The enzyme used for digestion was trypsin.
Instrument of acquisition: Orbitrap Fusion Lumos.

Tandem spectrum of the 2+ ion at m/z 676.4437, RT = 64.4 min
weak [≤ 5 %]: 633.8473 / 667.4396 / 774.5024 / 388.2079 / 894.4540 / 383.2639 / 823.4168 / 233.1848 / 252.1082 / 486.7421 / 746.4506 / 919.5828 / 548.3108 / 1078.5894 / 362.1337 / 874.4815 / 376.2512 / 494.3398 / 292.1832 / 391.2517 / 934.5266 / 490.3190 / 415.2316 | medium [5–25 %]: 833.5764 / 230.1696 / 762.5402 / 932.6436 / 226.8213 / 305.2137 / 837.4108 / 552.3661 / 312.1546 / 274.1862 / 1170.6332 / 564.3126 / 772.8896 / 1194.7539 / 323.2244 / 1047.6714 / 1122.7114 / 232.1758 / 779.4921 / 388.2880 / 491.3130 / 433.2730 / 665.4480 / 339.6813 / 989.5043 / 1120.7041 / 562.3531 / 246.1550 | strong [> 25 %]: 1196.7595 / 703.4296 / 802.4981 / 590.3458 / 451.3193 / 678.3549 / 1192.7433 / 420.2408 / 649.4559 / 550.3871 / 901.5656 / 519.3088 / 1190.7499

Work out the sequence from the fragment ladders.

Precursor m/z 676.4437, charge 2+, neutral mass 1350.873 Da.

In the y series, reading runs from the C-terminus and begins at water plus a proton (19.018):
y1 451.3193: +432.3015 = K(+304.21)
y2 550.3871: +99.0678 = V
y3 649.4559: +99.0688 = V
y4 762.5402: +113.0843 = L/I
y5 833.5764: +71.0362 = A
y6 932.6436: +99.0672 = V
Final y -> MH+: 419.24 = D with the terminal +304.21

Start at 1.007 (a proton) and follow the b series from the N-terminus:
b1 420.2408: +419.2335 = D with the terminal +304.21
b2 519.3088: +99.0680 = V
b3 590.3458: +71.0370 = A
b4 703.4296: +113.0838 = L/I
b5 802.4981: +99.0685 = V
b6 901.5656: +99.0675 = V
From the final b ion to the whole peptide (MH+ minus water): 432.30 = K(+304.21)

Match: [TMTpro]-DVAIVVK[TMTpro], calculated mass 1350.873 Da. Caveat: nothing in these steps tells L from I.

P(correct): 0.99
Peak assignments: [(451.3193, "y1"), (550.3871, "y2"), (649.4559, "y3"), (762.5402, "y4"), (833.5764, "y5"), (932.6436, "y6"), (420.2408, "b1"), (519.3088, "b2"), (590.3458, "b3"), (703.4296, "b4"), (802.4981, "b5"), (901.5656, "b6"), (491.3130, "a2"), (562.3531, "a3"), (774.5024, "a5"), (667.4396, "p-H2O++"), (383.2639, "internal-VAIV"), (305.2137, "tag ion")]